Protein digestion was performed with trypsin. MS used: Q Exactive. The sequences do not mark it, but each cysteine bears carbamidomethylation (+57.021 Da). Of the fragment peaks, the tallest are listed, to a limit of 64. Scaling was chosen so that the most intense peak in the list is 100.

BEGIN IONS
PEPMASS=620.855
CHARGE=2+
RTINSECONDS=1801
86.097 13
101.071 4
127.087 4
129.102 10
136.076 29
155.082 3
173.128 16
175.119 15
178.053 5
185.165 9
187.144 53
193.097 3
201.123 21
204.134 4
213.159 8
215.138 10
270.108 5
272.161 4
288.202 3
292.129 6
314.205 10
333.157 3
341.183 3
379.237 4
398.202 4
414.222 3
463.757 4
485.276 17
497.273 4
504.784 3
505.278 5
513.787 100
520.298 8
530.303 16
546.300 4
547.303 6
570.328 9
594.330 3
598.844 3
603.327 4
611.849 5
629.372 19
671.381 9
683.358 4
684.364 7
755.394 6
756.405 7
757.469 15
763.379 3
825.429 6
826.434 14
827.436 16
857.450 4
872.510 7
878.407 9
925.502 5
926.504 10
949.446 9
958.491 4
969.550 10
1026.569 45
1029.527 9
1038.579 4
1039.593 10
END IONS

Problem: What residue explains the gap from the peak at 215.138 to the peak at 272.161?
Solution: The gap equals 57.023 and corresponds to glycine (G), which has a residue mass of 57.021.

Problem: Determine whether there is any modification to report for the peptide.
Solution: No reportable modification.

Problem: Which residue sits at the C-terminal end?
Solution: Arginine, symbol R.

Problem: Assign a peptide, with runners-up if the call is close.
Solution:
- TIGPDKVNQLR - very high, 99%

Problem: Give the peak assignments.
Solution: [(513.787, "y_9^2+"), (187.144, "a_2"), (1026.569, "y_9"), (629.372, "y_5"), (485.276, "y_8^2+"), (530.303, "y_4"), (175.119, "y_1"), (757.469, "y_6"), (86.097, "immonium L/I"), (215.138, "b_2"), (969.550, "y_8"), (570.328, "y_10^2+"), (270.108, "int. GPD"), (505.278, "y_9-17^2+"), (611.849, "prec-18^2+"), (272.161, "b_3"), (398.202, "int. GPDK"), (379.237, "y_6^2+"), (101.071, "immonium Q"), (127.087, "int. GP-28"), (155.082, "int. GP"), (341.183, "int. PDK"), (594.330, "b_6-18"), (504.784, "y_9-18^2+"), (288.202, "y_2")]
Probably co-isolated: TVLVAAHGNSLR (2+), giving b_2 201.123, b_3 314.205, y_5 546.300, y_6 683.358, y_8 825.429